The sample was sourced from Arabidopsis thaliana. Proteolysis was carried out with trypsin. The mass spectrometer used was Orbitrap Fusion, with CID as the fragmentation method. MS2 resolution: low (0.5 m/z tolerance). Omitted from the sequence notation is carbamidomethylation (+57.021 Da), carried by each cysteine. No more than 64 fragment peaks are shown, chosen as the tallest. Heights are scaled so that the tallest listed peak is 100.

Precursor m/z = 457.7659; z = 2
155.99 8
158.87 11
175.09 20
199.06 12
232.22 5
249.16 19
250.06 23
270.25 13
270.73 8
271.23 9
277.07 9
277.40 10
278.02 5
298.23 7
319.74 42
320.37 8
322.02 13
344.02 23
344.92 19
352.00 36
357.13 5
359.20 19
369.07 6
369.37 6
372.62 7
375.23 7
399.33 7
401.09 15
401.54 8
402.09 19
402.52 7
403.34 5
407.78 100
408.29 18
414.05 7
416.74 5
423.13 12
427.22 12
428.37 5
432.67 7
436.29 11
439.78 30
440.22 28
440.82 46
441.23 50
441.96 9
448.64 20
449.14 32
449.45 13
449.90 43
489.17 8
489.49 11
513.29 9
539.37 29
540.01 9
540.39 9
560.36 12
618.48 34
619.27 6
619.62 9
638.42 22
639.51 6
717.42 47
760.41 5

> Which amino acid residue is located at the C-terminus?
Arginine, R.

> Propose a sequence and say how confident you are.
IYVHGGLR (near certain, 99%)

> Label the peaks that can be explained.
y1: 175.09
y4: 402.09
y5: 539.37
y6: 638.42
y6^2+: 319.74
b2: 277.07
b4: 513.29
a2: 249.16
y2-18 or y5^2+: 270.25
parent-18^2+: 449.14
y6 isotope: 639.51

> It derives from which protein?
Serine/threonine-protein phosphatase BSL1 (BSL1, Q8L7U5), residues 339 to 346; the same sequence is also encoded elsewhere (other genes: 5).

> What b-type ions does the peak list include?
b2 and b4.

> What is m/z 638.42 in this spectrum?
The signal at m/z 638.42 is annotated y6: the last 6 residues (VHGGLR), charge 1+.